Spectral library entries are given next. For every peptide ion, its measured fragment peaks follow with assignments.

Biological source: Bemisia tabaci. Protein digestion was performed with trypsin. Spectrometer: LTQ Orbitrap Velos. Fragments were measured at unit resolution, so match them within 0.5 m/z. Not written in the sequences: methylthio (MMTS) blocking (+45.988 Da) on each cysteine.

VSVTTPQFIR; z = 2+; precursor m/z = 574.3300
187.08 3 b2+
268.23 12 b3-H2O+
288.32 3 y2+
353.41 2
369.51 4
371.48 3
372.63 4
387.44 10
390.48 2
434.38 8
435.49 3
452.36 22
463.40 11
470.30 24 b5-H2O+
472.45 4
478.26 2
481.35 23 y8++
486.40 4
487.59 3
488.28 10 b5+
515.68 2
517.72 2
524.12 2
524.84 5
528.23 4
540.39 3
541.48 2
542.38 2
543.31 6
546.25 2 y4-NH3+
550.34 2
551.78 4
552.90 2
553.94 4
555.37 2
556.34 76
557.32 3
559.30 3
561.97 5
563.19 3
565.26 62 parent-H2O++
566.43 3
567.70 3
603.36 2
637.73 2
645.47 3
657.55 3
660.35 100 y5+
661.37 15 y5+ M+1
695.55 3
696.74 5
697.39 2
716.25 2
717.40 2
729.68 2
737.78 4
761.40 40 y6+
762.39 7 y6+ M+1
862.41 52 y7+
863.41 12 y7+ M+1
961.42 18 y8+
962.39 3 y8+ M+1
973.45 3 b9+
1048.45 4
Confidence: 0.99

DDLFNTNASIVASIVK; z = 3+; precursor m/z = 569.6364
428.49 16
446.40 21 y4+ or b8++
470.41 16
489.55 21
505.72 17
512.53 15
513.73 39
517.24 34 y5+
524.07 16
525.66 35
528.38 16
530.91 40
532.06 19
532.97 37
534.05 26
536.34 16
537.33 33
539.01 16
540.10 18
541.18 42
546.49 20 b10++
551.23 61
552.27 45
553.20 24
554.21 26
555.32 22
557.39 29
560.06 87
560.89 38
582.46 18
596.01 15 b11++
608.98 17 y12++
615.82 18
616.42 60 y6+
624.25 41
631.45 19 b12++
637.72 27
645.24 15
653.59 17
657.94 25
673.65 49
674.59 15
678.59 23
681.25 24
682.22 37 y13++
688.59 24
689.97 20
695.91 54
696.59 33
697.52 26
701.53 64
722.14 17
723.14 15
724.10 16
729.56 27 y7+
730.34 100
731.54 28
733.85 15
734.74 31
739.08 32 y14++
741.23 24
743.66 17
816.52 18 y8+
960.25 15
Confidence: 0.99

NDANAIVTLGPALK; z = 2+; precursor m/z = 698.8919
415.40 6
428.48 49 y4+
469.37 11
485.36 80 y5+
486.27 28
535.23 10
559.41 5
565.27 8
571.19 8 a6+
581.28 5
582.24 21 b6-NH3+
598.39 25 y6+
599.28 30 b6+
622.13 6
622.89 5
636.09 5
652.58 7
653.31 7
663.46 6
664.27 7
668.41 7
670.44 15
671.41 6
677.19 26
677.90 5
680.48 15
681.33 38
682.36 5
683.24 5
686.54 7
687.42 8
689.22 7
690.12 28 parent-H2O++
737.68 7
781.29 6
782.43 10 b8-NH3+
794.63 17
795.37 10
796.03 6
798.47 100 y8+
799.48 15
851.24 16
852.09 9
874.51 6
877.40 8
894.40 23 b9-H2O+
895.35 15 b9-H2O+ M+1
911.47 59 y9+
912.39 28
913.16 5
924.09 5
932.79 67
933.56 41
951.25 9
952.31 11 b10-NH3+
969.35 43 b10+
970.38 6 b10+ M+1
982.49 24 y10+
983.47 5 y10+ M+1
997.58 7
1070.39 5
1096.55 18 y11+
1167.53 8 y12+
1250.44 10 b13+
Confidence: 0.99

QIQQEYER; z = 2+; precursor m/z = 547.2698
175.11 2 y1+
197.16 2
225.20 2
246.28 2
257.28 4
277.18 3
278.11 1
288.32 1
302.45 6
304.44 4
321.34 2
353.42 6
354.41 1
370.50 1
372.65 1
373.55 8
377.64 2
400.51 2
401.48 4
415.45 2
417.85 3
418.48 3
426.93 4 y6++
434.44 3
466.29 1
467.36 7 y3+
468.42 1 y3+ M+1
481.35 3 b4-NH3+
486.35 2
503.36 3
504.32 2
510.08 2
512.34 2
514.43 1
517.68 2
522.90 1
525.58 2
526.38 1
528.37 7
529.33 15
530.30 5
531.90 1
534.78 12
535.67 2
538.30 100 parent-H2O++
539.28 1
540.58 8
576.52 1
596.28 7 y4+
610.27 4 b5-NH3+
641.33 1
661.31 2
670.85 1
679.34 2
697.64 1
698.58 4
699.48 1
720.18 2
724.29 9 y5+
725.34 1 y5+ M+1
773.29 2
852.34 5 y6+
877.31 3
1067.27 1
Confidence: 0.99

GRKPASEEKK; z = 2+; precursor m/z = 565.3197
197.12 2
240.18 4
257.29 2
258.14 4 y2-NH3+
275.31 8 y2+
276.20 2
342.52 4
386.50 6
387.49 2
404.51 7
405.48 2
410.80 1
419.52 2
428.29 6
428.92 3
451.03 2
465.00 2
474.48 2
483.50 9 b9-H2O++
492.39 100 b9++ or b5-H2O+
493.33 2
501.36 39
502.23 2
507.62 2
510.33 4 b5+
515.41 2
516.33 3 y4-NH3+
521.08 1
538.67 3
539.30 3
540.73 2
547.02 6
547.84 6
556.12 48 parent-H2O++
556.83 30
558.15 2
579.31 2
597.28 2
621.25 1
642.30 3
643.34 2
684.41 1
691.48 1
699.44 2
710.47 1
726.33 28 b7+
727.42 8 b7+ M+1
770.45 2
788.36 5 y7+
789.42 3 y7+ M+1
838.30 2 b8-NH3+
855.34 55 b8+
856.34 20 b8+ M+1
857.41 2
873.28 1
887.45 2
898.63 2
916.48 4 y8+
917.50 3
983.42 24 b9+
984.40 10 b9+ M+1
985.39 1
1001.49 4
1002.44 3
Confidence: 0.99